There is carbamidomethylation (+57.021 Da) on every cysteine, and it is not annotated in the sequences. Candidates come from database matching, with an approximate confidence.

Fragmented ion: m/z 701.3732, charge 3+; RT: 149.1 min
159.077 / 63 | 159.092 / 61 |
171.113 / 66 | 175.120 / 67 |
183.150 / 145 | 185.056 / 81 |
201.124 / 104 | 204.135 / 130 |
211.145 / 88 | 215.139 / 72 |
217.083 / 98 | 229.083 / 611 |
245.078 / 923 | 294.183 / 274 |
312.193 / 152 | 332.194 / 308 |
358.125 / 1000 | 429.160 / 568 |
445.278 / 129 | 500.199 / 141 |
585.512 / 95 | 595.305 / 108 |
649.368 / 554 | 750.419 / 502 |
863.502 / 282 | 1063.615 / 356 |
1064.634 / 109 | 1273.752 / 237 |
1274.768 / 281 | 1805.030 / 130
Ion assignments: 204.135 [y2], 332.194 [y4], 445.278 [y5], 649.368 [y7], 750.419 [y8], 863.502 [y9], 1063.615 [y11], 1273.752 [y13], 229.083 [b2], 358.125 [b3], 429.160 [b4], 500.199 [b5], 159.077 [internal TG], 171.113 [internal LG], 183.150 [internal PI-CO], 201.124 [internal TV], 211.145 [internal PI], 215.139 [internal LT], 217.083 [internal DE-CO], 245.078 [internal DE], 294.183 [internal LTP-H2O], 312.193 [internal LTP]
Peptide: (ac)-ADEAADLTPITVITGFLGAGK (confidence 99%)
Modifications: acetylation on the N-terminus
Elemental formula: C94H152N22O32
Theoretical neutral mass: 2101.0943 Da
Error: +1.6 ppm
Matched intensity: 88%
Bond coverage: 12 of 20
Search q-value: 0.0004

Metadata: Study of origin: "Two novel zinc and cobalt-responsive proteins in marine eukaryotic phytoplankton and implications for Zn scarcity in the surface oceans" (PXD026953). The sample: organism: Thalassiosira pseudonana; strain: CCMP1335; material: whole cells; treatment: cobalt added (no zinc); time: log phase; medium: EDTA-buffered trace metal seawater medium. The protease used was trypsin. Instrument of acquisition: Q Exactive.